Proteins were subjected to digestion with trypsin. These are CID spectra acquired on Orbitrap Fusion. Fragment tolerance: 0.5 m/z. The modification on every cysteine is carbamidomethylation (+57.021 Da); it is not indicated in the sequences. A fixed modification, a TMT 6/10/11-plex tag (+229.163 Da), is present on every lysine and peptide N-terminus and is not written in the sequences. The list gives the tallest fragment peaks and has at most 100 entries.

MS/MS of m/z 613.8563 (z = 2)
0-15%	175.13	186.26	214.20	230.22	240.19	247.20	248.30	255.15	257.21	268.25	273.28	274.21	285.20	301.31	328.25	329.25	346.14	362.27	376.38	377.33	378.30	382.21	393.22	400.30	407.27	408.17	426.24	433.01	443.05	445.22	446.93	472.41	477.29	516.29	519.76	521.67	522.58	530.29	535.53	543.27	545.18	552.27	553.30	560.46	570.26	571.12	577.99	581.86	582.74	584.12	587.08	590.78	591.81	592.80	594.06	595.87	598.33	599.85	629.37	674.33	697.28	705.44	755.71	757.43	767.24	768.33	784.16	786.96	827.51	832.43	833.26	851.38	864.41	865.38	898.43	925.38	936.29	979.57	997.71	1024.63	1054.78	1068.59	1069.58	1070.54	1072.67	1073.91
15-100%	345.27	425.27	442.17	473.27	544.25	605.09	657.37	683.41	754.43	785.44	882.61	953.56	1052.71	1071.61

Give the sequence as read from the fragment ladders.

Given a precursor m/z of 613.8563 and a charge of 2+, the neutral mass equals 1225.698 Da.

Starting from water plus a proton (19.018), the y series reads from the C-terminus:
y1 175.13: +156.11 = R
y3 345.27: +170.14 = a gap that fits A + V, or G + L/I (order open)
y4 442.17: +96.90 = P
y5 570.26: +128.09 = Q
y6 683.41: +113.15 = L/I
y7 754.43: +71.02 = A
y8 882.61: +128.18 = Q
Gap between the last y ion and the whole peptide (MH+): 344.10 = D with the terminal +229.16

b-ion ladder, read starting at the N-terminus, from a single proton (1.007):
b2 473.27: +472.26 = a gap that fits D + Q, or E + N, or G + W, or R + S, after taking off the terminal +229.16 (order open)
b3 544.25: +70.98 = A
b4 657.37: +113.12 = L/I
b5 785.44: +128.07 = Q
b7 953.56: +168.12 = a gap that fits A + P (order open)
b8 1052.71: +99.15 = V
Beyond the last b ion, up to the whole peptide (MH+, less water): 155.98 = R

Joining the ladders at b 953.56 and y 345.27: 71.12 = A

We match the spectrum to DQALQPAVR, calculated mass 1225.698 Da. Telling L from I takes more than these masses.

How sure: 0.99
Peak annotations:
mz,ion
175.13,y1
257.21,y2-NH3
345.27,y3
425.27,y4-NH3
426.24,y4-NH3 13C
442.17,y4
443.05,y4 13C
445.22,a2
473.27,b2
516.29,a3
544.25,b3
545.18,b3 13C
553.30,y5-NH3
570.26,y5
571.12,y5 13C
605.09,prec-H2O++
629.37,a4
657.37,b4
683.41,y6
754.43,y7
757.43,a5
785.44,b5
864.41,b6-H2O
882.61,y8
953.56,b7
1024.63,a8
1052.71,b8